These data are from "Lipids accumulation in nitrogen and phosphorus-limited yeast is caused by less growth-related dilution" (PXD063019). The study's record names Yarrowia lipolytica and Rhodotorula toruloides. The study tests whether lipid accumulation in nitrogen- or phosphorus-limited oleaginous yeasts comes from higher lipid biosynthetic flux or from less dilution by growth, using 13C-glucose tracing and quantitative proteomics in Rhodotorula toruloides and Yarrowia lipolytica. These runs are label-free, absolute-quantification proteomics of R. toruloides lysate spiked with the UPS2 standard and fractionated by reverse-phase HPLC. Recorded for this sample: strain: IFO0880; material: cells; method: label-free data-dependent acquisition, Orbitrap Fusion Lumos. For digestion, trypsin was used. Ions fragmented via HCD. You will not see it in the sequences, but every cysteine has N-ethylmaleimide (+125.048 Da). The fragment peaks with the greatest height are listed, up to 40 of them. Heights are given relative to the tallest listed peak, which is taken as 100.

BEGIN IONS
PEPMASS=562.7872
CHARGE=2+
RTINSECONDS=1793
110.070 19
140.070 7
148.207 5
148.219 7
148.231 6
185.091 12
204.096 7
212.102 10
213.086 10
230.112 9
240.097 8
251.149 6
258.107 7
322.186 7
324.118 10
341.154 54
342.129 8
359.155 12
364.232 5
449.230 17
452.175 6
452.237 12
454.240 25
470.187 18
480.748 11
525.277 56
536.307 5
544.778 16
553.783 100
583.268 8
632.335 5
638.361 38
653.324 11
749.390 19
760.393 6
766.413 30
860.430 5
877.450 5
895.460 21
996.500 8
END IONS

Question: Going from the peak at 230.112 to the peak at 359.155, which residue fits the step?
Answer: The distance between the peaks is 129.043, which fits the residue mass of glutamate (E), 129.043.

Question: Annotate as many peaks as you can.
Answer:
ion	m/z
y(2)	204.096
y(3)	341.154
y(4)	454.240
y(5)	525.277
y(6)	638.361
y(7)	766.413
y(8)	895.460
y(9)	996.500
b(2)	230.112
b(3)	359.155
y(7)-17	749.390
y(8)-18	877.450
b(2)-18	212.102
b(2)-17	213.086
b(3)-17	342.129
b(4)-17	470.187
b(5)-17	583.268
b(6)-18	653.324
b(8)-18^2+	452.237
b(9)-18^2+	480.748
precursor-18^2+	553.783
internal-EQ-18	240.097
internal-IH	251.149
internal-EQ	258.107
internal-AIH	322.186
imm(H)	110.070

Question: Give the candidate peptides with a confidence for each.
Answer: QTEQLAIHGQ
Confidence in the match: confident, 99%